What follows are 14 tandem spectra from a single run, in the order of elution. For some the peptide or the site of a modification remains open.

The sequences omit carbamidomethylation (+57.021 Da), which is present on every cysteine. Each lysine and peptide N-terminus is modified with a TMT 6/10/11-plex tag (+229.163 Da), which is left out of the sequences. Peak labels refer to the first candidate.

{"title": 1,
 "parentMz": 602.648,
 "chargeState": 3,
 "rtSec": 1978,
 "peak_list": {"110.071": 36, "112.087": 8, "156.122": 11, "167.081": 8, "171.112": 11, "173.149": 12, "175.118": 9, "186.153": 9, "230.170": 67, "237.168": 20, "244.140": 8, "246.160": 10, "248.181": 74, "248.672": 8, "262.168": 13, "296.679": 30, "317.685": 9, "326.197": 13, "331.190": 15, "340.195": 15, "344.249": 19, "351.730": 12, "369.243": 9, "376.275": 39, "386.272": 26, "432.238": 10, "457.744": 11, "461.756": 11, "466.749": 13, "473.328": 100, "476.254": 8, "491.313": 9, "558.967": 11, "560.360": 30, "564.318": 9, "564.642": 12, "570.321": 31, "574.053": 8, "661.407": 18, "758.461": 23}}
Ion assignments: 110.071 [imm(H)] | 112.087 [imm(R-NH3)] | 230.170 [tag ion] | 237.168 [y_2++] | 262.168 [b_2++] | 296.679 [b_3-H3PO4++] | 340.195 [b_4-H3PO4++] | 376.275 [y_1] | 386.272 [b_1] | 432.238 [b_6-H3PO4++] | 473.328 [y_2] | 560.360 [y_3] | 661.407 [y_4] | 758.461 [y_5]
Peptide call: RHS[Phospho]SPSSPTSPK, probability 0.80; RHSS[Phospho]PSSPTSPK, probability 0.20
The site of the modification is ambiguous.
Taxon: Homo sapiens

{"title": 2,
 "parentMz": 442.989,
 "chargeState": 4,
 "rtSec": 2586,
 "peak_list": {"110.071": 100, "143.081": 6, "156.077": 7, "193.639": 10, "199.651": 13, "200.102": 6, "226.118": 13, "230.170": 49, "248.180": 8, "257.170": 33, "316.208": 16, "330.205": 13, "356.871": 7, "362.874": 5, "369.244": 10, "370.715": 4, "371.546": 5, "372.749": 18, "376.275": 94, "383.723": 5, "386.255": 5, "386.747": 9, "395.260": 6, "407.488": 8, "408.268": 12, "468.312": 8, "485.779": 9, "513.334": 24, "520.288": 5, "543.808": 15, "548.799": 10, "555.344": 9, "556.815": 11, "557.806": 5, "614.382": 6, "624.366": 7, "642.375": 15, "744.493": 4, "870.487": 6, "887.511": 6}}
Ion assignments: 110.071 [imm(H)] | 193.639 [b_1++] | 230.170 [tag ion] | 257.170 [y_2++] | 330.205 [b_4++] | 376.275 [y_1] | 386.747 [b_5++] | 468.312 [b_2-NH3] | 485.779 [b_7-H3PO4++] | 513.334 [y_2] | 555.344 [b_3-NH3] | 614.382 [y_3] | 642.375 [b_4-NH3] | 870.487 [b_6-NH3] | 887.511 [b_6]
Peptide call: RVSSLDT[Phospho]STHK, probability 0.75; RVSSLDTS[Phospho]THK, probability 0.20
The site of the modification is ambiguous.
Taxon: Homo sapiens

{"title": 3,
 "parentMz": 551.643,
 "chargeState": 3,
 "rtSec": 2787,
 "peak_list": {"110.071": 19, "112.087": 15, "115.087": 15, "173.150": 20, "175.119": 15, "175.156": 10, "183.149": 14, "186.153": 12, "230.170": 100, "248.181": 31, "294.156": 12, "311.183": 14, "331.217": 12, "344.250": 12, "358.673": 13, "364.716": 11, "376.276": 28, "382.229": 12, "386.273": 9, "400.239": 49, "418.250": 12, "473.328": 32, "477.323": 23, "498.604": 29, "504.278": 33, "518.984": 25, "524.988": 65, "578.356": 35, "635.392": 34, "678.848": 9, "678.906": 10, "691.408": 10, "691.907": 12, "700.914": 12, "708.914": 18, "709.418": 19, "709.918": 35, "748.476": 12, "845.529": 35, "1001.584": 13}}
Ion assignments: 112.087 [imm(R-NH3)] | 230.170 [tag ion] | 311.183 [int. PGR] | 331.217 [b_1] | 376.276 [y_1] | 400.239 [b_2-H3PO4] | 477.323 [y_2] | 518.984 [p-H3PO4+++] | 578.356 [y_9++] | 635.392 [y_4] | 748.476 [y_5] | 845.529 [y_6]
Peptide call: TS[Phospho]PGRPLGTTK, probability 0.99
Share of listed intensity explained: 43%
Backbone bonds with an ion: 7 of 10
Taxon: Homo sapiens
Stretches of unproven order: P3-R5, G8-T9

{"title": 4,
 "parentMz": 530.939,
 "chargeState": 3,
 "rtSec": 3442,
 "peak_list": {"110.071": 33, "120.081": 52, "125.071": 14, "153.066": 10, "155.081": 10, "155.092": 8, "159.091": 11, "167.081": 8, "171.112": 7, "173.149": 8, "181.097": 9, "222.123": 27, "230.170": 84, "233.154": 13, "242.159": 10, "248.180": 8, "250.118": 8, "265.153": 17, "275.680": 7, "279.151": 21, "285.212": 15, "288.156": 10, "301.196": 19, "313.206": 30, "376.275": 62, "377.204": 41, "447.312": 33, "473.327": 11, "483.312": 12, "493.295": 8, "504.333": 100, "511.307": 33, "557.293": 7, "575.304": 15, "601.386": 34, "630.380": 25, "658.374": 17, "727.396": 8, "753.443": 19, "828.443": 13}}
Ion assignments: 120.081 [imm(F)] | 155.081 [int. PG] | 230.170 [tag ion] | 301.196 [y_4++] | 376.275 [y_1] | 377.204 [b_1] | 447.312 [y_2] | 504.333 [y_3] | 511.307 [b_3-CH4SO] | 557.293 [b_3-H2O] | 575.304 [b_3] | 601.386 [y_4] | 658.374 [b_4-CH4SO]
Peptide call: M[Oxidation]PTFST[Phospho]PGAK, probability 0.60; M[Oxidation]PTFS[Phospho]TPGAK, probability 0.35
The site of the modification is ambiguous.
Taxon: Homo sapiens

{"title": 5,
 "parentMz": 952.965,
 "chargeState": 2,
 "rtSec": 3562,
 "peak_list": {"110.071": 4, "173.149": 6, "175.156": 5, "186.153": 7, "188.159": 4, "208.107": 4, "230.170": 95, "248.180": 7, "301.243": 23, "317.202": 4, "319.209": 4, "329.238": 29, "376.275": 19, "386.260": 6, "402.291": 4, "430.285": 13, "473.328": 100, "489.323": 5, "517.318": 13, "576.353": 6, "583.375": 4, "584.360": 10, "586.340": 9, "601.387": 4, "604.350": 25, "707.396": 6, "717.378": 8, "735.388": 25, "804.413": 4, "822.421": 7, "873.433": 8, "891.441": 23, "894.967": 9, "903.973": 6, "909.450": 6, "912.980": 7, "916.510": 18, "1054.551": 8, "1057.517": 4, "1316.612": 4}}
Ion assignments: 230.170 [tag ion] | 301.243 [a_1] | 329.238 [b_1] | 376.275 [y_1] | 402.291 [a_2] | 430.285 [b_2] | 473.328 [y_2] | 489.323 [a_3] | 517.318 [b_3] | 576.353 [a_4] | 583.375 [y_3-H2O] | 584.360 [y_3-NH3] | 586.340 [b_4-H2O] | 601.387 [y_3] | 604.350 [b_4] | 707.396 [a_5] | 717.378 [b_5-H2O] | 735.388 [b_5] | 804.413 [b_6-H2O] | 822.421 [b_6] | 891.441 [b_7-H3PO4] | 903.973 [p-H3PO4++] | 916.510 [y_6]
Peptide call: VTSSMSS[Phospho]PSMQPK, probability 0.98
Share of listed intensity explained: 83%
Backbone bonds with an ion: 10 of 12
Taxon: Homo sapiens
Stretches of unproven order: P8-M10

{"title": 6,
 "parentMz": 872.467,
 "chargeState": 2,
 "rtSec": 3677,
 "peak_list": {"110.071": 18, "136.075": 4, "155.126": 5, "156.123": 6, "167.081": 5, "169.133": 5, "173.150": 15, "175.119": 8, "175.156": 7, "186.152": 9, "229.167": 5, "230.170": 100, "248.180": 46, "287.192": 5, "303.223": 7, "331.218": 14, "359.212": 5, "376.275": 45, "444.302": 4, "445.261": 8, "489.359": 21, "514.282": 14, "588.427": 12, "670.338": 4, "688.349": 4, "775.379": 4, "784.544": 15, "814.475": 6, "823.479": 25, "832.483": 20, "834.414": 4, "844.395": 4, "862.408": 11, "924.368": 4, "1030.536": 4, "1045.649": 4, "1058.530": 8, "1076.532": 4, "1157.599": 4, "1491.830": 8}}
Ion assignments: 230.170 [tag ion] | 303.223 [a_1] | 331.218 [b_1] | 376.275 [y_1] | 445.261 [b_2] | 489.359 [y_2] | 514.282 [b_3-H3PO4] | 588.427 [y_3] | 688.349 [b_5-H3PO4] | 775.379 [b_6-H3PO4] | 784.544 [y_5] | 823.479 [p-H3PO4++] | 862.408 [b_7-H3PO4] | 1045.649 [y_8] | 1058.530 [b_9-H3PO4] | 1157.599 [b_10-H3PO4]
Peptide call: TNS[Phospho]SSSSPVVLK, probability 0.85; TNSS[Phospho]SSSPVVLK, probability 0.10
The site of the modification is ambiguous.
Share of listed intensity explained: 59%
Backbone bonds with an ion: 7 of 11
Taxon: Homo sapiens
Stretches of unproven order: S3-S4, P8-V9

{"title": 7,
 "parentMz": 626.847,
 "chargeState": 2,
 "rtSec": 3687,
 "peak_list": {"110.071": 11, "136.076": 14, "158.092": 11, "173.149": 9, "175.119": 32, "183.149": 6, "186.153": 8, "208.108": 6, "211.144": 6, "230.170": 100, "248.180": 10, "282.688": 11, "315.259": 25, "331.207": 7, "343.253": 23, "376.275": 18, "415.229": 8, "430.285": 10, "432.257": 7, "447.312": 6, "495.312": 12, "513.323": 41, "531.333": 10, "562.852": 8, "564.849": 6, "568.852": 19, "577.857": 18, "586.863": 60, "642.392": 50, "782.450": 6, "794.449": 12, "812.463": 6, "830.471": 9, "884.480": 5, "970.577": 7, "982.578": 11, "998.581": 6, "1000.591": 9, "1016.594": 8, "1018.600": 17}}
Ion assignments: 158.092 [y_1-NH3] | 175.119 [y_1] | 230.170 [tag ion] | 315.259 [a_1] | 331.207 [y_3] | 343.253 [b_1] | 415.229 [y_4-NH3] | 430.285 [b_2] | 432.257 [y_4] | 513.323 [b_3-H3PO4] | 577.857 [p-H3PO4++] | 642.392 [y_6] | 812.463 [y_8-H3PO4]
Peptide call: IST[Phospho]PLTGVR, probability 0.99
Share of listed intensity explained: 52%
Backbone bonds with an ion: 6 of 8
Taxon: Homo sapiens
Stretches of unproven order: P4-L5, G7-V8

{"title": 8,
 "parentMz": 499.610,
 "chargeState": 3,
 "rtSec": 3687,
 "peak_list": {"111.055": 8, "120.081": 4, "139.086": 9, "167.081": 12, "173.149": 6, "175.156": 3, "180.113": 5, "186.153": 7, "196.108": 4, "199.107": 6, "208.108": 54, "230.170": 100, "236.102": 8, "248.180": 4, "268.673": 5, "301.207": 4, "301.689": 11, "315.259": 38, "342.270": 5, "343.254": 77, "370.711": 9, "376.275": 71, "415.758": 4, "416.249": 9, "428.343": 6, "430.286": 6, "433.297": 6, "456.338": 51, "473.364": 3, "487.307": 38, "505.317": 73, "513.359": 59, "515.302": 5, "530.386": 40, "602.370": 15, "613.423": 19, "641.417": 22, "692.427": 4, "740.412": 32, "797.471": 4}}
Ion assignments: 230.170 [tag ion] | 301.689 [y_3++] | 315.259 [a_1] | 343.254 [b_1] | 376.275 [y_1] | 428.343 [a_2] | 456.338 [b_2] | 487.307 [y_2-H2O] | 505.317 [y_2] | 513.359 [b_3] | 602.370 [y_3] | 613.423 [a_4] | 641.417 [b_4] | 797.471 [b_6-H3PO4]
Peptide call: ILGQSS[Phospho]PEK, probability 0.70; ILGQS[Phospho]SPEK, probability 0.25
The site of the modification is ambiguous.
Taxon: Homo sapiens

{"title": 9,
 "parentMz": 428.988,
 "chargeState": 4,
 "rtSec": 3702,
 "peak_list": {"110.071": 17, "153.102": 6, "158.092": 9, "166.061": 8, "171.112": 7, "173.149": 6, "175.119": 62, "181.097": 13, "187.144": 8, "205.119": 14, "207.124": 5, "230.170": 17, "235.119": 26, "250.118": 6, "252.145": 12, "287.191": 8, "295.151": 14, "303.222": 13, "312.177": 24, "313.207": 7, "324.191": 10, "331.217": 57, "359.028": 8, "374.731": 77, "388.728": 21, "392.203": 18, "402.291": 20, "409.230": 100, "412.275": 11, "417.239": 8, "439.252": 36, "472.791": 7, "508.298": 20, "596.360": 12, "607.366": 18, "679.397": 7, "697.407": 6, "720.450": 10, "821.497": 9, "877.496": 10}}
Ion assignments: 110.071 [imm(H)] | 158.092 [y_1-NH3] | 175.119 [y_1] | 205.119 [y_3++] | 207.124 [int. PH-CO] | 230.170 [tag ion] | 235.119 [int. PH] | 295.151 [y_2-NH3] | 303.222 [a_1] | 312.177 [y_2] | 331.217 [b_1] | 392.203 [y_3-NH3] | 402.291 [a_2] | 409.230 [y_3] | 412.275 [b_2-H2O] | 508.298 [y_4] | 596.360 [b_4-H3PO4] | 607.366 [y_5] | 697.407 [b_5-H3PO4] | 720.450 [y_6] | 821.497 [y_7]
Peptide call: TVPS[Phospho]TPTLVVPHR, probability 0.50; TVPST[Phospho]PTLVVPHR, probability 0.45
The site of the modification is ambiguous.
Taxon: Homo sapiens

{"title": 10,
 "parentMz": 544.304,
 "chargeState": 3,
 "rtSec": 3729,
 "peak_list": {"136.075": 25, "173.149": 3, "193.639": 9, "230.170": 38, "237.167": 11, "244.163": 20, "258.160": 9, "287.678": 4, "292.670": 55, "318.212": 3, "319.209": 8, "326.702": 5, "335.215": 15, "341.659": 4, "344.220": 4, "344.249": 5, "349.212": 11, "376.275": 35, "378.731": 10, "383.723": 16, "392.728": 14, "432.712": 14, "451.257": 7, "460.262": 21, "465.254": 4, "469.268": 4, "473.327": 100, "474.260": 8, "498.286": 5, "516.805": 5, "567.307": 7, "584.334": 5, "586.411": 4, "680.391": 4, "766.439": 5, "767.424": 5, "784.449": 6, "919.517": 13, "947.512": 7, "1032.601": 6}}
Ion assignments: 136.075 [imm(Y)] | 193.639 [b_1++] | 230.170 [tag ion] | 237.167 [y_2++] | 258.160 [b_2++] | 292.670 [b_3-H3PO4++] | 341.659 [b_3++] | 349.212 [b_4-H3PO4++] | 376.275 [y_1] | 392.728 [b_5-H3PO4++] | 432.712 [b_5-H2O++] | 473.327 [y_2] | 474.260 [b_6-H3PO4++] | 498.286 [b_2-NH3] | 584.334 [b_3-H3PO4] | 586.411 [y_3] | 784.449 [b_5-H3PO4] | 947.512 [b_6-H3PO4]
Peptide call: RES[Phospho]LSYIPK, probability 0.99
Share of listed intensity explained: 67%
Backbone bonds with an ion: 6 of 8
Taxon: Homo sapiens
Stretches of unproven order: L4-Y6

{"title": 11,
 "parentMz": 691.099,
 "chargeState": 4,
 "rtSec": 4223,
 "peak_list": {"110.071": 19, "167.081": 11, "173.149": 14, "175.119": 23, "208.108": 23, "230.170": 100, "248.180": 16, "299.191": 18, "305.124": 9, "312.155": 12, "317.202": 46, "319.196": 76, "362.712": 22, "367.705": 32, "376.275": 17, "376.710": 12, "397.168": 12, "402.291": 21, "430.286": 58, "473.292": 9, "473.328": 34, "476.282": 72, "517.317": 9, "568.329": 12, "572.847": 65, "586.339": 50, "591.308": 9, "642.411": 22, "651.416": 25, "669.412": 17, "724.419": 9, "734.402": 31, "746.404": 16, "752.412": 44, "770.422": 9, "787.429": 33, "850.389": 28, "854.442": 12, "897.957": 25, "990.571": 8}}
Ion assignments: 175.119 [y_1] | 230.170 [tag ion] | 312.155 [int. PVD] | 317.202 [b_1] | 402.291 [a_2] | 430.286 [b_2] | 473.292 [int. DK] | 476.282 [y_4] | 517.317 [b_3] | 572.847 [y_8++] | 586.339 [b_4-H3PO4] | 591.308 [y_5] | 669.412 [int. DKPV] | 746.404 [y_11++] | 770.422 [b_6-H3PO4] | 787.429 [y_7] | 850.389 [b_6-H2O] | 854.442 [y_13++] | 897.957 [y_14++]
Peptide call: SISS[Phospho]PSVSSETMDKPVDLSTR, probability 0.98
Share of listed intensity explained: 57%
Backbone bonds with an ion: 11 of 20
Taxon: Homo sapiens
Stretches of unproven order: S4-V7, S9-E10, T11-D13, P15-V16, L18-T20

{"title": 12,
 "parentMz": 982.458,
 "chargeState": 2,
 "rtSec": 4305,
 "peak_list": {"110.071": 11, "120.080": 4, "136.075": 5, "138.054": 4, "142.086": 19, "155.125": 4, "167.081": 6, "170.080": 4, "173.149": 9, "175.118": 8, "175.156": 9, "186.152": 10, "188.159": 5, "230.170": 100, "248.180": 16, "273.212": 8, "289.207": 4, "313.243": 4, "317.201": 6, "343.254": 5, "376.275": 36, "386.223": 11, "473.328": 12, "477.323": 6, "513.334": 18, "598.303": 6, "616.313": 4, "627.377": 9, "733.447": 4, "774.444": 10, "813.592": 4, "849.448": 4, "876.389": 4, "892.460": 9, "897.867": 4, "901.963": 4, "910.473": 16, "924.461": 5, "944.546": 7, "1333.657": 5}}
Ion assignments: 110.071 [imm(H)] | 120.080 [imm(F)] | 230.170 [tag ion] | 289.207 [a_1] | 317.201 [b_1] | 376.275 [y_1] | 386.223 [b_2-H3PO4] | 513.334 [y_2] | 627.377 [y_3] | 774.444 [y_4] | 944.546 [y_6]
Peptide call: SS[Phospho]M[Oxidation]EMEGIFNHK, probability 0.65; SS[Phospho]MEM[Oxidation]EGIFNHK, probability 0.30
The site of the modification is ambiguous.
Taxon: Homo sapiens

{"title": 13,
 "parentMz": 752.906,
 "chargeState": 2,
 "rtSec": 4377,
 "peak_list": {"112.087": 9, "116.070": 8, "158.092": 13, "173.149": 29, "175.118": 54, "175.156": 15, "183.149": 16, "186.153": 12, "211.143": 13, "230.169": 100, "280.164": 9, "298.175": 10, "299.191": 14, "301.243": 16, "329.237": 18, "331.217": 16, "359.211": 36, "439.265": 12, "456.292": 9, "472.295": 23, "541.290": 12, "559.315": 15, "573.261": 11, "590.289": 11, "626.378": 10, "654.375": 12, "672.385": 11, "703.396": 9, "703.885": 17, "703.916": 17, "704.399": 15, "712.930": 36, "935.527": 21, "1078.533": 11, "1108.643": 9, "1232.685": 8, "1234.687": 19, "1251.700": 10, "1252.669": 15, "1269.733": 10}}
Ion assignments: 112.087 [imm(R-NH3)] | 158.092 [y_1-NH3] | 175.118 [y_1] | 230.169 [tag ion] | 439.265 [y_4-NH3] | 456.292 [y_4] | 541.290 [b_4-H3PO4] | 654.375 [b_5-H3PO4] | 703.916 [p-H3PO4++] | 1108.643 [y_11]
Peptide call: S[Phospho]AGNIPLSPLAR, probability 0.65; ELPPLS[Phospho]PSLSR, probability 0.25
The fragments do not clearly separate these candidates.

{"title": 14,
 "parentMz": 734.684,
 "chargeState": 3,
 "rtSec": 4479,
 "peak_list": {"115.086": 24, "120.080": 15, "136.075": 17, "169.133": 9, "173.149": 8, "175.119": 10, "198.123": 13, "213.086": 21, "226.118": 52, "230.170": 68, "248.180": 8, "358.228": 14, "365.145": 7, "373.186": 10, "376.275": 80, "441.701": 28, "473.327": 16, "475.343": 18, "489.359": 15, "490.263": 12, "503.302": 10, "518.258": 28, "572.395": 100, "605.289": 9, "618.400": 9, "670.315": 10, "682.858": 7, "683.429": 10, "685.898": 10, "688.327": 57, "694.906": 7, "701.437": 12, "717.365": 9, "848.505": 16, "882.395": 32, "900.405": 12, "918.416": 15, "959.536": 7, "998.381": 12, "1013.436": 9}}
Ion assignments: 120.080 [imm(F)] | 198.123 [int. PQ-CO] | 213.086 [int. PD] | 226.118 [int. PQ] | 230.170 [tag ion] | 358.228 [b_2] | 373.186 [int. PQF] | 376.275 [y_1] | 475.343 [y_2] | 490.263 [a_3] | 518.258 [b_3] | 572.395 [y_3] | 605.289 [b_4] | 683.429 [y_4-H2O] | 688.327 [b_5-H3PO4] | 701.437 [y_4] | 848.505 [y_5] | 900.405 [b_7-H3PO4] | 959.536 [y_6-NH3] | 998.381 [b_7]
Peptide call: GACST[Phospho]PDMPQFEPVK, probability 0.98
Share of listed intensity explained: 69%
Backbone bonds with an ion: 9 of 14
Taxon: Homo sapiens
Stretches of unproven order: G1-A2, T5-D7, M8-Q10

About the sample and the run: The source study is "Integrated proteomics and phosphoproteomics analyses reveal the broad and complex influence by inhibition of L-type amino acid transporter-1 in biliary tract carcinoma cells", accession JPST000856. The sample was sourced from Homo sapiens. Conditions of this sample: strain: HuCCT1; material: biliary tract cancer cells; extract: IMAC phosphopeptide enrichment. The protease here was trypsin. Instrument used: Q Exactive.